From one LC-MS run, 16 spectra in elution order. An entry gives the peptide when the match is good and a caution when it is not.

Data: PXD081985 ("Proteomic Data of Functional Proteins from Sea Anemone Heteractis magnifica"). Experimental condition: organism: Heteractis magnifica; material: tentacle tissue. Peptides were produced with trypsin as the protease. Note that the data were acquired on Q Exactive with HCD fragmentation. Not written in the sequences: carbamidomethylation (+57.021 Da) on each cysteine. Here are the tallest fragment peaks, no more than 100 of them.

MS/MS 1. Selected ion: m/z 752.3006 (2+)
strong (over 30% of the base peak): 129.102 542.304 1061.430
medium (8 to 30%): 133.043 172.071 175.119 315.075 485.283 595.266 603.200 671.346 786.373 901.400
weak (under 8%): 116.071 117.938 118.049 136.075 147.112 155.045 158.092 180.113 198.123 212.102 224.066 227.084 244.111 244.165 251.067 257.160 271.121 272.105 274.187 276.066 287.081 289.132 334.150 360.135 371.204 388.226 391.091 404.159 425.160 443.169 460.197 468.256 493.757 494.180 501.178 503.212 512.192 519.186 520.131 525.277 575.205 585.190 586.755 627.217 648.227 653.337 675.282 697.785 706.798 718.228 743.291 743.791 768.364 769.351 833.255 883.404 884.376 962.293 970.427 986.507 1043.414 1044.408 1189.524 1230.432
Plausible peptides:
  GN(-nh3)CKCDDEGPNVR	75%
Peaks accounted for: imm C(cam) at 133.043 | b2 at 155.045 | y1-17 at 158.092 | y1 at 175.119 | internal PN at 212.102 | y2-17 at 257.160 | y2 at 274.187 | internal CD at 276.066 | a3 at 287.081 | internal CK at 289.132 | b3 at 315.075 | y3-17 at 371.204 | y3 at 388.226 | internal CDD at 391.091 | internal KCD at 404.159 | b4-18 at 425.160 | b4 at 443.169 | y4-17 at 468.256 | y4 at 485.283 | internal KCDD at 519.186 | internal CDDE at 520.131 | y5-17 at 525.277 | y5 at 542.304 | a5 at 575.205 | b5-18 at 585.190 | y10-17^2 at 586.755 | y10^2 at 595.266 | b5 at 603.200 | y6-18 at 653.337 | y6 at 671.346 | y11^2 at 675.282 | b6 at 718.228 | precursor-18^2 at 743.291 | precursor-17^2 at 743.791 | y7-18 at 768.364 | y7-17 at 769.351 | y7 at 786.373 | b7 at 833.255 | y8-17 at 884.376 | y8 at 901.400 | b8 at 962.293 | y9-18 at 1043.414 | y9-17 at 1044.408 | y9 at 1061.430 | y10 at 1189.524

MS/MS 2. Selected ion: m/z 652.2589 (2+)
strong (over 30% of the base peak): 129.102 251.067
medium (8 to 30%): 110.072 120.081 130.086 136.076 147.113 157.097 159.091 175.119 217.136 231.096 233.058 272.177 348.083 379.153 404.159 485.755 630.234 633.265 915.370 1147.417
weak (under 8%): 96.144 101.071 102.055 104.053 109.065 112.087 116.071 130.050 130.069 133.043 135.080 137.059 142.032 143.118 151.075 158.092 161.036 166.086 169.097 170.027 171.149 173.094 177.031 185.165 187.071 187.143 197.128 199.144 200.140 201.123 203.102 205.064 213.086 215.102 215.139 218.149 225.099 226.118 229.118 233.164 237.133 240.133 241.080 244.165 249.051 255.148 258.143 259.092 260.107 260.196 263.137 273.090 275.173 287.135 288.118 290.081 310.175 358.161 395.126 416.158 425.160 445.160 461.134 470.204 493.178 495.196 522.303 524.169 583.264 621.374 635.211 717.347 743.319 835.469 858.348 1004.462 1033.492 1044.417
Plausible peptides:
  VCEGDLCCYK	90%
Peaks accounted for: imm E at 102.055 | y1-18 at 129.102 | y1-17 at 130.086 | imm C(cam) at 133.043 | imm Y at 136.076 | y1 at 147.113 | b2 at 260.107 | y2 at 310.175 | y3 at 470.204 | y4 at 630.234 | y5 at 743.319 | y6 at 858.348 | y7 at 915.370 | y8 at 1044.417

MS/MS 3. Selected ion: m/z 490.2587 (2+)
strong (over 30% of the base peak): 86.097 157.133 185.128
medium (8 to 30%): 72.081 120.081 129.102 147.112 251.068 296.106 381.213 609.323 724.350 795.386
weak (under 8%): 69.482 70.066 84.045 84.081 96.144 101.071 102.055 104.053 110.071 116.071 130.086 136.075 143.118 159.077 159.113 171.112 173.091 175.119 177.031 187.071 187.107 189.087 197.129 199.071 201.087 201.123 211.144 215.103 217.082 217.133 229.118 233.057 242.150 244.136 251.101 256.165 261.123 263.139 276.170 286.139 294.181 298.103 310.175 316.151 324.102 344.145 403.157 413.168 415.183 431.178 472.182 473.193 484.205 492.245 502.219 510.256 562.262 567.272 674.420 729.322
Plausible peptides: no peptide assigned

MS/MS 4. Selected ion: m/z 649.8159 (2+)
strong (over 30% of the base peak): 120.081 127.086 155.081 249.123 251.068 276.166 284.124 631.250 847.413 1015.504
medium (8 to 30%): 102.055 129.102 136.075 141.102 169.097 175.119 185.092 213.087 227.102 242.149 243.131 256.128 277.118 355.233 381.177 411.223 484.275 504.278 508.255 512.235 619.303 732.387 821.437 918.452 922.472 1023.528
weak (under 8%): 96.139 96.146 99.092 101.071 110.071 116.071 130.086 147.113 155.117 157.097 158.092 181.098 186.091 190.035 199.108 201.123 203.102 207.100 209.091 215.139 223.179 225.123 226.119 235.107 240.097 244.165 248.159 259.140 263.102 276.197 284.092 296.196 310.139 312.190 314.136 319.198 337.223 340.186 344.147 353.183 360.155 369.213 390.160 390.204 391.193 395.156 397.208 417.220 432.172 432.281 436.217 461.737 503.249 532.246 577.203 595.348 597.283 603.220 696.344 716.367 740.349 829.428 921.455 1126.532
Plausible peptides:
  (+26)-AGEPADIDIDTR	85%
Peaks accounted for: imm E at 102.055 | a2 at 127.086 | internal PA-28 at 141.102 | b2 at 155.081 | y1-17 at 158.092 | internal PA at 169.097 | y1 at 175.119 | internal EP-28 at 199.108 | internal EP-18 at 209.091 | internal EP at 227.102 | a3 at 256.128 | y2-17 at 259.140 | y2 at 276.166 | b3 at 284.124 | internal DID at 344.147 | a4 at 353.183 | b4 at 381.177 | y3 at 391.193 | internal PADI at 397.208 | y4 at 504.278 | y9^2 at 508.255 | internal PADID at 512.235 | y5 at 619.303 | y6 at 732.387 | y7 at 847.413 | y8 at 918.452 | y9 at 1015.504 | y10-18 at 1126.532

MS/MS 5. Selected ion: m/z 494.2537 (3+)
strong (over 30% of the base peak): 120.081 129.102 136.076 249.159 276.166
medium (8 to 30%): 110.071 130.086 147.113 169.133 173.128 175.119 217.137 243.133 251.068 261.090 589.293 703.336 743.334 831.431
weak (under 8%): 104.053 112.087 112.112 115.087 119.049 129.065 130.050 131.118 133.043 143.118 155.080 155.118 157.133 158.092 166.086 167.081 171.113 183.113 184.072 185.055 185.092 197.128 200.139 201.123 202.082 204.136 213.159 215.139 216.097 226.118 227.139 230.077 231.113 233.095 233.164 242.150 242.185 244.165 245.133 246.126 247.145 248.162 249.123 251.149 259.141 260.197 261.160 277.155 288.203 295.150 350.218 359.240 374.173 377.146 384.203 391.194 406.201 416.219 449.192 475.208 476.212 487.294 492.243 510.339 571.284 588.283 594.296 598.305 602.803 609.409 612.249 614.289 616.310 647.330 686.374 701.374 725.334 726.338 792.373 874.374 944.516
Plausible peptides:
  YLEMIKNPTD(me)SR	65%
Peaks accounted for: imm M at 104.053 | imm R-17 at 112.087 | imm Y at 136.076 | y1-17 at 158.092 | y1 at 175.119 | a2 at 249.159 | b2-18 at 259.141 | b2 at 277.155 | y5^2 at 295.150 | internal LEM at 374.173 | y3 at 391.194 | b3 at 406.201 | y7^2 at 416.219 | y4 at 492.243 | y5-18 at 571.284 | y5 at 589.293 | y10^2 at 602.803 | y6 at 703.336 | y7 at 831.431 | y8 at 944.516

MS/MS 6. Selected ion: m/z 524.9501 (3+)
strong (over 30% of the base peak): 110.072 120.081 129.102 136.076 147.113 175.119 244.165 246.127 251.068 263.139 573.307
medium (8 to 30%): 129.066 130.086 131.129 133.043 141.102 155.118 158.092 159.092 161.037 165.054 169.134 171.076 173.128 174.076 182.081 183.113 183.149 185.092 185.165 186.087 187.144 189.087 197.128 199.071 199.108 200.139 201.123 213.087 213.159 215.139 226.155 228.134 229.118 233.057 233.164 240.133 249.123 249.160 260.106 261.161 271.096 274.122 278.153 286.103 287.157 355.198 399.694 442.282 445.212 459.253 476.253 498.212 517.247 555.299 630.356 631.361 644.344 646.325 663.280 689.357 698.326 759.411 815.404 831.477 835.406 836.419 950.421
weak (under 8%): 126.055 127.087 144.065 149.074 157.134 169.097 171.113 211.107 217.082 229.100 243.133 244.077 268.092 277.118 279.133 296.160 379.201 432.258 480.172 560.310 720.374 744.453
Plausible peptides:
  MQKEIANLAPPTMK selected as M+1	99%
Peaks accounted for: y1-18 at 129.102 | y1-17 at 130.086 | y1 at 147.113 | b2 at 260.106 | y2 at 278.153 | y5^2 at 287.157 | y3 at 379.201 | b7-17^2 at 399.694 | y4 at 476.253 | b4 at 517.247 | y5-18 at 555.299 | y5 at 573.307 | y6 at 644.344 | b7 at 815.404

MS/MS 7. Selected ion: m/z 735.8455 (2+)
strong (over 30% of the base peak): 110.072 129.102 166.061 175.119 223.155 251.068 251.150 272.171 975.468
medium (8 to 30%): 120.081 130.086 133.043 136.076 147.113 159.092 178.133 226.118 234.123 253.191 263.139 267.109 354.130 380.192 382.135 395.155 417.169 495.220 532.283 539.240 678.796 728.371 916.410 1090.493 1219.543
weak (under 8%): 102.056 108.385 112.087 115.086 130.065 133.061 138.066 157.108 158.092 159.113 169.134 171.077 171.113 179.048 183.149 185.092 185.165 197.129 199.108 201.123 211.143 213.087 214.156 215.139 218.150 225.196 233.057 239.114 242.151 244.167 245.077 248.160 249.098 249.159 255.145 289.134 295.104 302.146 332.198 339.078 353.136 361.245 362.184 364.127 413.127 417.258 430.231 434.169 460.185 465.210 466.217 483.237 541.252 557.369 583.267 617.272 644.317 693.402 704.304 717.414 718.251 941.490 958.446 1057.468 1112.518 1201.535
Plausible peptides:
  LHEDPSFGWEPR selected as M+1	99%
Peaks accounted for: imm E at 102.056 | imm H at 110.072 | imm R-17 at 112.087 | imm F at 120.081 | y1-18 at 157.108 | y1-17 at 158.092 | imm W at 159.092 | y1 at 175.119 | internal PS at 185.092 | internal DP at 213.087 | a2 at 223.155 | internal HE-28 at 239.114 | internal ED at 245.077 | internal HE-18 at 249.098 | b2 at 251.150 | y2-17 at 255.145 | internal HE at 267.109 | y2 at 272.171 | b3-18 at 362.184 | internal HED-18 at 364.127 | b3 at 380.192 | internal HED at 382.135 | b4 at 495.220 | y5 at 644.317 | y11^2 at 678.796 | internal PSFGWE at 704.304 | y8-17 at 958.446 | y8 at 975.468 | y9 at 1090.493 | y10-18 at 1201.535 | y10 at 1219.543

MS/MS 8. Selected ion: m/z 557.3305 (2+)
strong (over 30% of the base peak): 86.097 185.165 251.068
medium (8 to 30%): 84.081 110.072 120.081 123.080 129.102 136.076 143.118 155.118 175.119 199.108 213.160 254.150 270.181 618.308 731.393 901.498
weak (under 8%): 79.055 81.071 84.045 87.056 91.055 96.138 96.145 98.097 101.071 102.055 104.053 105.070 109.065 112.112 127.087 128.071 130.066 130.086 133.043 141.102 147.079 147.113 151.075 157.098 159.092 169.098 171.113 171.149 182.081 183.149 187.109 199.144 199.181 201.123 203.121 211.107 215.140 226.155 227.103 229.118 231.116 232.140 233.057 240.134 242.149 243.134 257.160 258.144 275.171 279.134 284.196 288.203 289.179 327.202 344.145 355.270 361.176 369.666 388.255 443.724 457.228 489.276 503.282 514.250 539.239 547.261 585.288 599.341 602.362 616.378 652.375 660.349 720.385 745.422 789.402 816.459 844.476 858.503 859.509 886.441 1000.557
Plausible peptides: no reliable match

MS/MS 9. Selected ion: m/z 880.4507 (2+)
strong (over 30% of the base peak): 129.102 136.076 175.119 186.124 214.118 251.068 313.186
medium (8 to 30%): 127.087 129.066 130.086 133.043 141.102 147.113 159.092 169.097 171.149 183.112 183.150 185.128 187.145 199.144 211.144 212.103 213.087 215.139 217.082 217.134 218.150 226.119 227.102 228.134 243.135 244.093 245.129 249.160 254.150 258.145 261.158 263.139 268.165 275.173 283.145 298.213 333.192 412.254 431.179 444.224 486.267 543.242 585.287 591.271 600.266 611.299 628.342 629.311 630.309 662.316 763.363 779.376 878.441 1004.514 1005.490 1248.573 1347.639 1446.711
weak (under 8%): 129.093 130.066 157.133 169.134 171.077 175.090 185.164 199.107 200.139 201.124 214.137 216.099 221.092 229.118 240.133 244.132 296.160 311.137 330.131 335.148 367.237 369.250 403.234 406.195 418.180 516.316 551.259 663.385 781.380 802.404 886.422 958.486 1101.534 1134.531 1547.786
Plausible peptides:
  NVVVVNEELTAEEWK selected as M+1	99%
Peaks accounted for: y1-18 at 129.102 | y1-17 at 130.086 | y1 at 147.113 | imm W at 159.092 | a2 at 186.124 | b2 at 214.118 | b3-17 at 296.160 | internal VVV at 298.213 | b3 at 313.186 | internal AEE at 330.131 | y2 at 333.192 | b4 at 412.254 | internal TAEE at 431.179 | y3-18 at 444.224 | y4 at 591.271 | y5 at 662.316 | y6 at 763.363 | y8 at 1005.490 | y9 at 1134.531 | y10 at 1248.573 | y11 at 1347.639 | y12 at 1446.711

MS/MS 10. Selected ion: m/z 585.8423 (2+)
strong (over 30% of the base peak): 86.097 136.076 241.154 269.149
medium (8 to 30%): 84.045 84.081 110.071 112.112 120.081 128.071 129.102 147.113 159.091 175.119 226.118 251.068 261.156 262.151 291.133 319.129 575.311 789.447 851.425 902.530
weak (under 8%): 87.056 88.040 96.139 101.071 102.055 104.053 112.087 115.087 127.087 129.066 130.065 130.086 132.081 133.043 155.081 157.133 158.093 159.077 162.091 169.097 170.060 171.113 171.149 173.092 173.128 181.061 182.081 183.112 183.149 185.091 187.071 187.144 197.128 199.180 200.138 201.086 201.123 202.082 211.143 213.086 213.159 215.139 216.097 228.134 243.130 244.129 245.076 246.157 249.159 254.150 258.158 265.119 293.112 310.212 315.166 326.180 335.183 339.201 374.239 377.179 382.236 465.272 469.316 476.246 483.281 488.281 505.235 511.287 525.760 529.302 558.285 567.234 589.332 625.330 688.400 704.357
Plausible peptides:
  (+26)-LEITISNLNK	85%
Peaks accounted for: imm E-18 at 84.045 | imm K-17 at 84.081 | imm L/I at 86.097 | imm N at 87.056 | imm E at 102.055 | a1 at 112.112 | y1-18 at 129.102 | y1-17 at 130.086 | y1 at 147.113 | internal IS-28 at 173.128 | internal IS-18 at 183.112 | internal IT-28 at 187.144 | internal IT-18 at 197.128 | internal NL-28 at 200.138 | internal IS at 201.123 | internal SN at 202.082 | internal IT at 215.139 | internal NL at 228.134 | a2 at 241.154 | y2-17 at 244.129 | y2 at 261.156 | b2 at 269.149 | internal ISN at 315.166 | y3 at 374.239 | b3 at 382.236 | b4-18 at 465.272 | b4 at 483.281 | y4 at 488.281 | y5-17 at 558.285 | y5 at 575.311 | y6 at 688.400 | y7 at 789.447 | y8 at 902.530

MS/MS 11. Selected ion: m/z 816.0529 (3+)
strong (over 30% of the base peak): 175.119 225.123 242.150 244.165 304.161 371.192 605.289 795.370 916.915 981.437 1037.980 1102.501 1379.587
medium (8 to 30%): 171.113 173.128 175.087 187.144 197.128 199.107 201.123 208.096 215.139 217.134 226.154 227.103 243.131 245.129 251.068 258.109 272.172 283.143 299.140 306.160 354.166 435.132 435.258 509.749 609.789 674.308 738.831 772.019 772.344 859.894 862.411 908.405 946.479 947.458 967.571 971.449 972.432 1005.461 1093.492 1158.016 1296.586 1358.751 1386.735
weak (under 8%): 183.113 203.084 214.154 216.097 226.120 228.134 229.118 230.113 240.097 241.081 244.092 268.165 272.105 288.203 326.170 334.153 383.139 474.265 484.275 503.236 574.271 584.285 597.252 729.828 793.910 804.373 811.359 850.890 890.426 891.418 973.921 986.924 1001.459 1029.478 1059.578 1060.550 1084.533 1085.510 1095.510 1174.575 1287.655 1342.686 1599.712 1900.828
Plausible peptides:
  LQELENELEEAEARADTAEER selected as M+1	99%
Peaks accounted for: y1 at 175.119 | a2 at 214.154 | internal EL-28 at 215.139 | internal EN-28 at 216.097 | b2-17 at 225.123 | internal QE-28 at 230.113 | internal QE-18 at 240.097 | b2 at 242.150 | internal EL at 243.131 | internal EN at 244.092 | internal QE at 258.109 | y2 at 304.161 | b3-17 at 354.166 | b3 at 371.192 | b4 at 484.275 | y9^2 at 509.749 | y10^2 at 574.271 | y5 at 605.289 | y11^2 at 609.789 | y12^2 at 674.308 | y13-18^2 at 729.828 | y13^2 at 738.831 | y14^2 at 795.370 | y15-18^2 at 850.890 | y15^2 at 859.894 | y16-17^2 at 908.405 | y16^2 at 916.915 | y8 at 947.458 | b17^2 at 971.449 | y17-18^2 at 972.432 | y17^2 at 981.437 | y9-17 at 1001.459 | y18^2 at 1037.980 | y19-18^2 at 1093.492 | y19^2 at 1102.501 | y20-17^2 at 1158.016

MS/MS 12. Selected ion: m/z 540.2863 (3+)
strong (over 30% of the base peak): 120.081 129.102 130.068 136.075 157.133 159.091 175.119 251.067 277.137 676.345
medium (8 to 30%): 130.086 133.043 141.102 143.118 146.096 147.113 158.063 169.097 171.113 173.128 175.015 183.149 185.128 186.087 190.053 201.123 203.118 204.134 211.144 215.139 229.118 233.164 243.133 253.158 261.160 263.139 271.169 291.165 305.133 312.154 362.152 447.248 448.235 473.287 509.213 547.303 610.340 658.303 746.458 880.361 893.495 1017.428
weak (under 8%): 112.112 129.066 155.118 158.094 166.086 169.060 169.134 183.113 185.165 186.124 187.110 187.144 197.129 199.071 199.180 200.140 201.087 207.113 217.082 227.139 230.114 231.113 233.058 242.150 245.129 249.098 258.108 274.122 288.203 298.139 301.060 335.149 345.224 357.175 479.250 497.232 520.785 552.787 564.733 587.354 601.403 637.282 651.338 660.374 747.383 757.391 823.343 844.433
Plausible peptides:
  ALESLFSM(ox)LHQGIR selected as M+1	85%
Peaks accounted for: imm F at 120.081 | a2 at 157.133 | y1-17 at 158.094 | y1 at 175.119 | b2 at 185.128 | y2 at 288.203 | y3 at 345.224 | y8-64^2 at 447.248 | y4 at 473.287 | y8^2 at 479.250 | y9-64^2 at 520.785 | y9^2 at 552.787 | y5 at 610.340 | y8-64 at 893.495

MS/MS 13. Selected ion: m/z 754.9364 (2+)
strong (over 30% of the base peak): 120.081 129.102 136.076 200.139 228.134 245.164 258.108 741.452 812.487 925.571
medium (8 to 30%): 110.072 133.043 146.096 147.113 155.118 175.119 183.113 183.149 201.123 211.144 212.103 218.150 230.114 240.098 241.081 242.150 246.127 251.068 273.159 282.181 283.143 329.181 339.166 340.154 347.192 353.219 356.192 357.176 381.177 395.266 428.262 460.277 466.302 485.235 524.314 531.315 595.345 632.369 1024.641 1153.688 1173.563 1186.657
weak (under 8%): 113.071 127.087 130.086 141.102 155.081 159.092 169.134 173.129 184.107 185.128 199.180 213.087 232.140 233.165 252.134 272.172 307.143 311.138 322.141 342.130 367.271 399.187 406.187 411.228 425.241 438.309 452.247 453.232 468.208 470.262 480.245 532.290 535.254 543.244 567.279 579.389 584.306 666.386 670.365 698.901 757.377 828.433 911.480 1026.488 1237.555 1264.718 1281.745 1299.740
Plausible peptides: unassigned

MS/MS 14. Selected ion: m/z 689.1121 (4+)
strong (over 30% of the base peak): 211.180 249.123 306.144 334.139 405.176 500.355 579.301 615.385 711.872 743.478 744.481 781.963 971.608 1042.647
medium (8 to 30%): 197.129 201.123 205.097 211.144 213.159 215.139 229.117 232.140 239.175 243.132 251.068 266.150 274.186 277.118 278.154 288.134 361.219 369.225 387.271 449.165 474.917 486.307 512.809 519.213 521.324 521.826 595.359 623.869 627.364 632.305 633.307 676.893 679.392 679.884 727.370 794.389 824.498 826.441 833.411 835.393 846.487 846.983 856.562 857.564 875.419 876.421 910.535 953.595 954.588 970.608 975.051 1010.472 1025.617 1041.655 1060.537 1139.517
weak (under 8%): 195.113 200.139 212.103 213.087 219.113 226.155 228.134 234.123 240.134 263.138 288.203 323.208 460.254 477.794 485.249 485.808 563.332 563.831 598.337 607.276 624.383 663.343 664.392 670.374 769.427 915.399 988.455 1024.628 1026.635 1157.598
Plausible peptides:
  LVDNEEYAGIIIPPAPPKPDFDVSR selected as M+1	75%
Peaks accounted for: b2 at 213.159 | y3 at 361.219 | y13^3 at 474.917 | y10^2 at 579.301 | y12^2 at 663.343 | y13^2 at 711.872 | y7 at 835.393 | y9 at 1060.537 | y10 at 1157.598

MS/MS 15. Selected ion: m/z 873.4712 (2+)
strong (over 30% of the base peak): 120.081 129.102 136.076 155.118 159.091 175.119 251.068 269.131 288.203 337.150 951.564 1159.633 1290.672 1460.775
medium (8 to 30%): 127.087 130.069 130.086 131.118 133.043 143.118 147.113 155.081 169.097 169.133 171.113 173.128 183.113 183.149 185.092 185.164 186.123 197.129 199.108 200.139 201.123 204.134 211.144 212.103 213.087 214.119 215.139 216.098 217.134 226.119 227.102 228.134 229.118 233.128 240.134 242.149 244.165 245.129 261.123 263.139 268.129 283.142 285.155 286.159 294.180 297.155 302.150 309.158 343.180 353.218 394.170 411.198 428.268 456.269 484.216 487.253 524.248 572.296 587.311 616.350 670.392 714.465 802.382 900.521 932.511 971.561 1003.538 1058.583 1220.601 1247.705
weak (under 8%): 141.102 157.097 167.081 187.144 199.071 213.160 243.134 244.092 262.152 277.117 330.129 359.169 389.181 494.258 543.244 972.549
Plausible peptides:
  (+26)-MKGIMTSAGEAILEIR	75%
Peaks accounted for: a1 at 130.069 | y1 at 175.119 | internal SAG at 216.098 | b2-17 at 269.131 | b2 at 286.159 | y2 at 288.203 | b3 at 343.180 | a4 at 428.268 | b4 at 456.269 | b5 at 587.311 | y8 at 900.521 | y9 at 971.561 | y10 at 1058.583 | y11 at 1159.633 | y12 at 1290.672 | y14 at 1460.775

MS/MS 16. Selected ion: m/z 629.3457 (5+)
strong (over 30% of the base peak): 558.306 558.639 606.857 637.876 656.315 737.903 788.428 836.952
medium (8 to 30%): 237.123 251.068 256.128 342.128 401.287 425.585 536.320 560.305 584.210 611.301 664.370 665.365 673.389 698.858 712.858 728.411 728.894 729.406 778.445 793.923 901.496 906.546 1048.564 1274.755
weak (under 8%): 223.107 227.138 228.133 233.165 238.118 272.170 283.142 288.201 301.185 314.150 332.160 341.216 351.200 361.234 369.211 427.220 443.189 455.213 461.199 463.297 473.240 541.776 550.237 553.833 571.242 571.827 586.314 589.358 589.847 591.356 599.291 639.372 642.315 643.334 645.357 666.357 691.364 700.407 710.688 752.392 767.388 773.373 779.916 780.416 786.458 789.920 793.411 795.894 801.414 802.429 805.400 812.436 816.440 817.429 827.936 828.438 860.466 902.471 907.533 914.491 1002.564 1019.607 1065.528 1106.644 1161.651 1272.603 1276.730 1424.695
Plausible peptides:
  VILHQHPPCN(deam)NIPSFLPASLKLETFLR	75%
  VILHQHPPCNN(deam)IPSFLPASLKLETFLR	20%
Peaks accounted for for the first candidate: internal PAS-18 at 238.118 | internal PAS at 256.128 | y2 at 288.201 | internal PSF-18 at 314.150 | internal PSF at 332.160 | internal LPAS at 369.211 | y11^3 at 425.585 | b4 at 463.297 | y4 at 536.320 | b9^2 at 541.776 | y9^2 at 553.833 | internal PPCN(deam)N at 584.210 | y10^2 at 589.358 | b5 at 591.356 | b10^2 at 599.291 | y11^2 at 637.876 | b11^2 at 656.315 | y5 at 665.365 | b12^2 at 712.858 | b6 at 728.411 | b13-18^2 at 752.392 | y6 at 778.445 | b14-18^2 at 795.894 | y7 at 906.546 | y16-18^2 at 907.533 | y8 at 1019.607 | b9-17 at 1065.528 | y9 at 1106.644 | y11 at 1274.755 | b12 at 1424.695